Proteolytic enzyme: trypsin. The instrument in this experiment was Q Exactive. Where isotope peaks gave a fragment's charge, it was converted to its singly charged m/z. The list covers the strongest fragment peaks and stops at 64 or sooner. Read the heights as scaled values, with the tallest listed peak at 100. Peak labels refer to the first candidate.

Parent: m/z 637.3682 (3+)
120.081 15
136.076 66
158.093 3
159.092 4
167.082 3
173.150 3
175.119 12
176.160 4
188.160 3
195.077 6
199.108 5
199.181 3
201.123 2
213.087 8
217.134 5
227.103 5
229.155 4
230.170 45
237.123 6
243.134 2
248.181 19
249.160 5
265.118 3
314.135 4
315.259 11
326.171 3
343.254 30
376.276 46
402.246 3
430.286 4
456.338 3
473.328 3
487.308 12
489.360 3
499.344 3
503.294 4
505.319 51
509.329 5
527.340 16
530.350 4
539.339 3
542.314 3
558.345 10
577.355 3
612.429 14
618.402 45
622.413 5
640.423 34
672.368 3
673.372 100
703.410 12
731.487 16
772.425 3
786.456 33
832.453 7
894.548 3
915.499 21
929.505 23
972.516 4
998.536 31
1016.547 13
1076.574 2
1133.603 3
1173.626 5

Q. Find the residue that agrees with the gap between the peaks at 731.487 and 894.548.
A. The gap amounts to 163.061; the matching residue is tyrosine (Y) at residue mass 163.063.

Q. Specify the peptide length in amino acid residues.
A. 13 residues.

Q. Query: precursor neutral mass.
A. 1909.083 Da, found by subtracting 1.00728 from the m/z and multiplying the difference by 3.

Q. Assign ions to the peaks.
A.
376.28 y1+ +K[TMT6plex]
505.32 y2+ +E
618.40 y3+ +L
731.49 y4+ +L
894.55 y5+ +Y
343.25 b1+ +[TMT6plex]-L
430.29 b2+ +S
487.31 b3+ +G
558.35 b4+ +A
673.37 b5+ +D
786.46 b6+ +I
915.50 b7+ +E
1016.55 b8+ +T
998.54 b8-H2O+
315.26 a1+
530.35 a4+
237.12 internal-TY-CO
243.13 internal-IE
265.12 internal-TY
136.08 Y immonium
230.17 tag ion

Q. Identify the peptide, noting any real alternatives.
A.
- [TMT6plex]-LSGADIETYLLEK[TMT6plex] (prob. 99%)

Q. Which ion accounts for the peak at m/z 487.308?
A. Ion b3+ is the peak at m/z 487.308: the first 3 residues (LSG), charge 1+.